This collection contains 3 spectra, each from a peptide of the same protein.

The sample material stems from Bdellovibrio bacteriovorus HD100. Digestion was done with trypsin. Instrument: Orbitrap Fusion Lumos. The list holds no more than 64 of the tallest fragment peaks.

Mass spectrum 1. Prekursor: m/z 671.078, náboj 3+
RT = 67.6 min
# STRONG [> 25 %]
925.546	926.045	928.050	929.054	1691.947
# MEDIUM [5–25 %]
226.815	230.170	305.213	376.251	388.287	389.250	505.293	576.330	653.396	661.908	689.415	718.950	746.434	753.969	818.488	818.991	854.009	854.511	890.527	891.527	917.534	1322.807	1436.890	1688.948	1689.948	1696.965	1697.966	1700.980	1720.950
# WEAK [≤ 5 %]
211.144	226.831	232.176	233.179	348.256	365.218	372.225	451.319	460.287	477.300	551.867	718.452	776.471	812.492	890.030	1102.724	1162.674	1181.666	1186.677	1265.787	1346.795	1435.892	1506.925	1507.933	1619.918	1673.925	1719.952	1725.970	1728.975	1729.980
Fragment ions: 389.250: y3, 460.287: y4, 1102.724: y7, 551.867: y7²⁺, 1265.787: y8, 1322.807: y9, 661.908: y9²⁺, 1435.892: y10, 718.452: y10²⁺, 1506.925: y11, 753.969: y11²⁺, 818.488: y12²⁺, 376.251: b1, 505.293: b2, 576.330: b3, 689.415: b4, 746.434: b5, 776.471: b9²⁺, 372.225: y3-NH3, 653.396: y6-NH3, 348.256: a1, 477.300: a2, 305.213: cleaved tag, 718.950: y10²⁺ isotope, 818.991: y12²⁺ isotope, 1436.890: y10 isotope, 1507.933: y11 isotope
What it could be:
* (+304.21)-AEALGYK(+304.21)PLATIR: 0.99

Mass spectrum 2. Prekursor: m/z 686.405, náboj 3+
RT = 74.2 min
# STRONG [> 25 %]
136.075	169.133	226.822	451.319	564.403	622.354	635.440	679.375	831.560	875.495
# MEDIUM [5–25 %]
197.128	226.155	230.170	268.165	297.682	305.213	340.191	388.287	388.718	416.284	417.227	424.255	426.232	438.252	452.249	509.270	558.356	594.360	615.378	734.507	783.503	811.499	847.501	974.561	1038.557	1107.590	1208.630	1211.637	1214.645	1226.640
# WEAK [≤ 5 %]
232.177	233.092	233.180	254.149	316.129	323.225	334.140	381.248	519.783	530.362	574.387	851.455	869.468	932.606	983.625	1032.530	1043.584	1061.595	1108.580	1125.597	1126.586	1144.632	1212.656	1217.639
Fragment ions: 451.319: y1, 564.403: y2, 635.440: y3, 734.507: y4, 831.560: y5, 416.284: y5²⁺, 932.606: y6, 452.249: b1, 509.270: b2, 622.354: b3, 679.375: b4, 875.495: b6, 1038.557: b7, 1125.597: b8, 1226.640: b9, 558.356: b3-CH4SO, 615.378: b4-CH4SO, 811.499: b6-CH4SO, 974.561: b7-CH4SO, 1061.595: b8-CH4SO, 1107.590: b8-H2O, 1208.630: b9-H2O, 424.255: a1, 594.360: a3, 847.501: a6, 169.133: int(PV-CO), 197.128: int(PV), 254.149: int(GPV), 268.165: int(LGP), 381.248: int(PVAL), 136.075: imm. Y, 305.213: cleaved tag
What it could be:
* (+304.21)-M(+15.99)GLGPVYSTPVALK(+304.21): 0.99

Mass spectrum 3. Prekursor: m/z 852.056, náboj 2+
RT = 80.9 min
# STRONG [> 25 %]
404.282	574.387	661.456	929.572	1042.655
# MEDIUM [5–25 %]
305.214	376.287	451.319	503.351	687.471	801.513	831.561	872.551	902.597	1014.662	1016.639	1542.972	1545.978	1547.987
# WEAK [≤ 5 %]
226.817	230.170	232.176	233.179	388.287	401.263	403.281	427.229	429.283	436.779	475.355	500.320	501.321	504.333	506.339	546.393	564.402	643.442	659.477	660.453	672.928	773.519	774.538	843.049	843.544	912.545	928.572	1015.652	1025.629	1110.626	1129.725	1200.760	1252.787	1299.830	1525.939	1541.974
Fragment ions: 451.319: y1, 564.402: y2, 661.456: y3, 774.538: y4, 831.561: y5, 902.597: y6, 1016.639: y7, 1129.725: y8, 1200.760: y9, 1299.830: y10, 404.282: b1, 503.351: b2, 574.387: b3, 687.471: b4, 801.513: b5, 872.551: b6, 929.572: b7, 1042.655: b8, 1252.787: b10, 643.442: y3-H2O, 912.545: b7-NH3, 1025.629: b8-NH3, 376.287: a1, 475.355: a2, 546.393: a3, 659.477: a4, 773.519: a5, 1014.662: a8, 843.049: precursor-H2O²⁺, 843.544: precursor-NH3²⁺, 305.214: cleaved tag
What it could be:
* (+304.21)-VVALNAGIPLK(+304.21): 0.99

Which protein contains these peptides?
Acetyl-CoA acyltransferase (Bd1835, Q6MM13).

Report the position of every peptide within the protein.
VVALNAGIPLK (71-81), AEALGYKPLATIR (301-313), MGLGPVYSTPVALK (325-338).

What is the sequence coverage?
9% (38 of 447 residues).